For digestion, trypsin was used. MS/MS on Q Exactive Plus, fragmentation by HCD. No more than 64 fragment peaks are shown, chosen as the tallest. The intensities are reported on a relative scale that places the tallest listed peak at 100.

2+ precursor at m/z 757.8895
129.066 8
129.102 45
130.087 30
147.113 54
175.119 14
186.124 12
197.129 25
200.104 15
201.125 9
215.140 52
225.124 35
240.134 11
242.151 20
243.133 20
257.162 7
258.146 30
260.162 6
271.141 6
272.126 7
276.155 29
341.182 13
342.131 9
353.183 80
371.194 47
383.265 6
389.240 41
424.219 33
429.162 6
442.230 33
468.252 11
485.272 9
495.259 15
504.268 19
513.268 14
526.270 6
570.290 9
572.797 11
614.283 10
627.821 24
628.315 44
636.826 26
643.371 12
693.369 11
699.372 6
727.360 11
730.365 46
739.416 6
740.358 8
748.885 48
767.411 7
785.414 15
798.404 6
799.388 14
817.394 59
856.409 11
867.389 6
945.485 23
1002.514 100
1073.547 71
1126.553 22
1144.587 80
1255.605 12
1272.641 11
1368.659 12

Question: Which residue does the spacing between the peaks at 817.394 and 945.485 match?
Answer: Gap: 128.091 | Match: lysine (K) | Residue mass: 128.095

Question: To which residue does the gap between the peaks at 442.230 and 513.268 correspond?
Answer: Gap: 71.038 | Match: alanine (A) | Residue mass: 71.037

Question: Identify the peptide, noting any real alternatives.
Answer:
1. ELQAAGKSPEDLEK (prob. 0.99)

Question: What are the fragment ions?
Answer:
- AG internal, 129.07
- y1-H2O, 129.10
- y1-NH3, 130.09
- y1, 147.11
- GK internal, 186.12
- QA internal, 200.10
- a2, 215.14
- b2-H2O, 225.12
- LQ internal, 242.15
- b2, 243.13
- AGK internal, 257.16
- y2-H2O, 258.15
- QAA internal, 271.14
- y2, 276.16
- b7-NH3++, 341.18
- PED internal, 342.13
- b3-H2O, 353.18
- b3, 371.19
- y3, 389.24
- b4-H2O, 424.22
- SPED internal, 429.16
- b4, 442.23
- a5, 485.27
- b5-H2O, 495.26
- y4, 504.27
- b5, 513.27
- b6, 570.29
- y11++, 572.80
- y12-H2O++, 627.82
- y12-NH3++, 628.32
- y12++, 636.83
- y13++, 693.37
- y6, 730.37
- parent-H2O++, 748.89
- b8-H2O, 767.41
- b8, 785.41
- y7-H2O, 799.39
- y7, 817.39
- y8, 945.49
- y9, 1002.51
- y10, 1073.55
- b11, 1126.55
- y11, 1144.59
- y12-NH3, 1255.61
- y12, 1272.64
- b13, 1368.66

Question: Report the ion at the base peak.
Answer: m/z 1002.514 is due to y9, that is, the last 9 residues (GKSPEDLEK), charge 1+.